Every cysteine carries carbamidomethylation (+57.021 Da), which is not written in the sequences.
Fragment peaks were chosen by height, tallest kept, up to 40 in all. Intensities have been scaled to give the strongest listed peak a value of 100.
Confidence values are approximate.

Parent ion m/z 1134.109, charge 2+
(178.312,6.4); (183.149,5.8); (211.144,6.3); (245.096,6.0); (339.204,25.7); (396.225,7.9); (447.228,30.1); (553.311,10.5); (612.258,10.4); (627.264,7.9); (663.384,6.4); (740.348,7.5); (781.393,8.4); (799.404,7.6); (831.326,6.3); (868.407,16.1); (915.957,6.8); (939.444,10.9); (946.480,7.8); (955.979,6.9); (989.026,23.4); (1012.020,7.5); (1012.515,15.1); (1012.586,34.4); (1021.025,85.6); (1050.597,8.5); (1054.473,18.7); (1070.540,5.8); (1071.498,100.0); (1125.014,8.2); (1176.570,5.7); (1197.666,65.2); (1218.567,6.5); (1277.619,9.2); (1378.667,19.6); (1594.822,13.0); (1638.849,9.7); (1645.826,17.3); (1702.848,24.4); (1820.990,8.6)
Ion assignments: internal PLQ 339.204, internal PLQG 396.225, y4 447.228, y17^2 915.957, y8 946.480, y19-CH4SO^2 989.026, y19-H2O^2 1012.020, y19-NH3^2 1012.515, y19^2 1021.025, y10 1176.570, y11 1277.619, y12 1378.667, y16-CH4SO 1638.849, y15 1645.826, y16 1702.848, b17 1820.990
Best candidate: IIPLQGPGLTTTESRQQPM(ox)AL
Confidence: 0.90
Alternatives: none
Modifications: oxidation on M19
Molecular formula: C98H167N27O32S
Protein: Lysosomal alpha-glucosidase (GAA, P10253)
Position in protein: 823-843
Species: Homo sapiens

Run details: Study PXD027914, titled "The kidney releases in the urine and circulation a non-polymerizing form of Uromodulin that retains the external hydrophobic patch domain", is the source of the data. In terms of species, the sample is from Homo sapiens. Recorded for this sample: method: Orbitrap Fusion Lumos, chymotrypsin digest, EThcD. The digestion used chymotrypsin. Fragmentation technique: HCD.